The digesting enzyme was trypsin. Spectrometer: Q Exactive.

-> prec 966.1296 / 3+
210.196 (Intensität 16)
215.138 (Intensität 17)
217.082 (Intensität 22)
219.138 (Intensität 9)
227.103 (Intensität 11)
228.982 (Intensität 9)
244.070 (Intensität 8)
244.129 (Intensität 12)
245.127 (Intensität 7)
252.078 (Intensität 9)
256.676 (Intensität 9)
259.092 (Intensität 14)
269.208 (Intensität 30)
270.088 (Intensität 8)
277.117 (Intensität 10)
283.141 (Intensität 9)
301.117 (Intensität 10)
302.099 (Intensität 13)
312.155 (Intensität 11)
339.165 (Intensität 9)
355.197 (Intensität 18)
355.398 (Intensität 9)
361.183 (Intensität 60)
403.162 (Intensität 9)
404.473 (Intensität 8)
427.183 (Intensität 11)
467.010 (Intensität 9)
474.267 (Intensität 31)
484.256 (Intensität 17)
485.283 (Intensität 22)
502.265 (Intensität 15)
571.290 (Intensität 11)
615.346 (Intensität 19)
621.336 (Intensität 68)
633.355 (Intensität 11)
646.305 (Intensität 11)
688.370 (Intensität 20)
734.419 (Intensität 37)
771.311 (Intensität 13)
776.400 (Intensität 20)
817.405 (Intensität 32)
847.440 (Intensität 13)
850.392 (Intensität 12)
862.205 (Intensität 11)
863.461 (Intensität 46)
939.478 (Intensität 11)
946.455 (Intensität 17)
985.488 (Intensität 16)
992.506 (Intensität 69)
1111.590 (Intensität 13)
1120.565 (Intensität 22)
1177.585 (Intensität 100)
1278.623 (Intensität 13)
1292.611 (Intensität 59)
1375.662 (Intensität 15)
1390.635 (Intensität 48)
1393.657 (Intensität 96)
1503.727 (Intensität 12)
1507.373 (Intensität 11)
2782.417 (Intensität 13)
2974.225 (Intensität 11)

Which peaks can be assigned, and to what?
[(361.18, "y3"), (474.27, "y4"), (621.34, "y5"), (734.42, "y6"), (863.46, "y7"), (992.51, "y8"), (1120.57, "y9"), (1177.59, "y10"), (1292.61, "y11"), (1393.66, "y12"), (217.08, "b2"), (985.49, "b9"), (1390.64, "b12"), (1503.73, "b13"), (312.16, "b3-H2O"), (427.18, "b4-H2O"), (215.14, "int(IT)"), (227.10, "int(PE)"), (259.09, "int(EE)"), (277.12, "int(FE)"), (301.12, "int(DGQ)"), (355.20, "int(PEK)"), (688.37, "int(PEKSVF)")]

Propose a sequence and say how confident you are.
1) ESLDPEKSVFEEITDGQEEIFIGER, 0.99

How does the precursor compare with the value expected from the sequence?
A theoretical m/z of 966.1293 puts the error at +0.3 ppm.

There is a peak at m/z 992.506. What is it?
The signal at m/z 992.506 corresponds to y8, namely the last 8 residues (EEIFIGER), charge 1+.